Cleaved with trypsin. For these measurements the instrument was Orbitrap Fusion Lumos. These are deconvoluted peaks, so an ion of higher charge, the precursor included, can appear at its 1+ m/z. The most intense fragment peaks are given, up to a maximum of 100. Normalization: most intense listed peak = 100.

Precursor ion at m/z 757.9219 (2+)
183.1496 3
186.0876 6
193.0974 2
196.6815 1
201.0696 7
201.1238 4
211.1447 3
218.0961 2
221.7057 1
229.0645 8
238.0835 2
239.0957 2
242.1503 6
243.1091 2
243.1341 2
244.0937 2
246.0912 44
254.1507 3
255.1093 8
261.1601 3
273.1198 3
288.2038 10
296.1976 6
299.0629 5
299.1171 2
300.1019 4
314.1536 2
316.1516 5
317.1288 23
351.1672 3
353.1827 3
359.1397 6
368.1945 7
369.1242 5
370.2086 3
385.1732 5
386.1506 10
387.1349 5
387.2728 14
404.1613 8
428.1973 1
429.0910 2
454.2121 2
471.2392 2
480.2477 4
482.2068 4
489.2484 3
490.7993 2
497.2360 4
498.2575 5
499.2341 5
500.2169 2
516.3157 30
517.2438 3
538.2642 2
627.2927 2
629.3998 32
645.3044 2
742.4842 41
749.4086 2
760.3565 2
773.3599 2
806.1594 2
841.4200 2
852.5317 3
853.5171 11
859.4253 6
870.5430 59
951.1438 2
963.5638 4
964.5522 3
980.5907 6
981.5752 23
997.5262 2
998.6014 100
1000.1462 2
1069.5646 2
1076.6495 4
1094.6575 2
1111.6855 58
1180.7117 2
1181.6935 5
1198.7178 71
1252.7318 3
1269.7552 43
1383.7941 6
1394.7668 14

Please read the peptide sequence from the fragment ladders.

The 2+ precursor at m/z 757.9219 corresponds to a neutral mass of 1513.829 Da.

For the y series, read from the C-terminus and start from water plus a proton (19.018):
y2 288.2038: +269.1860 = a gap that fits L/I + R (order open)
y3 387.2728: +99.0690 = V
y4 516.3157: +129.0429 = E
y5 629.3998: +113.0841 = L/I
y6 742.4842: +113.0844 = L/I
y7 870.5430: +128.0588 = Q
y8 998.6014: +128.0584 = Q
y9 1111.6855: +113.0841 = L/I
y10 1198.7178: +87.0323 = S
y11 1269.7552: +71.0374 = A
y12 1383.7941: +114.0389 = N
Whole peptide (MH+) minus the last y ion: 131.04 = M

The b-ion series, read from the N-terminus, with a start of 1.007 (one proton):
b2 246.0912: +245.0839 = a gap that fits M + N (order open)
b3 317.1288: +71.0376 = A
b4 404.1613: +87.0325 = S
b5 517.2438: +113.0825 = L/I
b6 645.3044: +128.0606 = Q
b7 773.3599: +128.0555 = Q

What the steps support is MNASLQQLLEV{269.1860}; they leave the rest open. I and L are not distinguished.

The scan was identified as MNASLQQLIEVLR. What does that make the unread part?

- LR: calculated 269.185, observed 269.1860
Calculated mass 1513.829 Da; observed 1513.829 Da.

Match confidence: 99%
Marked peaks: 186.0876: int. NA | 201.1238: int. SL | 218.0961: a2 | 229.0645: b2-NH3 | 242.1503: int. LQ | 243.1341: int. IE | 246.0912: b2 | 255.1093: int. NAS-H2O | 273.1198: int. NAS | 288.2038: y2 | 299.1171: b3-H2O | 300.1019: b3-NH3 | 317.1288: b3 | 370.2086: int. LQQ | 386.1506: b4-H2O | 387.1349: b4-NH3 | 387.2728: y3 | 404.1613: b4 | 489.2484: a5 | 490.7993: y8-H2O²⁺ | 499.2341: b5-H2O | 500.2169: b5-NH3 | 516.3157: y4 | 517.2438: b5 | 627.2927: b6-H2O | 629.3998: y5 | 645.3044: b6 | 742.4842: y6 | 749.4086: p-NH3²⁺ | 773.3599: b7 | 852.5317: y7-H2O | 853.5171: y7-NH3 | 870.5430: y7 | 980.5907: y8-H2O | 981.5752: y8-NH3 | 998.6014: y8 | 1094.6575: y9-NH3 | 1111.6855: y9 | 1180.7117: y10-H2O | 1181.6935: y10-NH3 | 1198.7178: y10 | 1252.7318: y11-NH3 | 1269.7552: y11 | 1383.7941: y12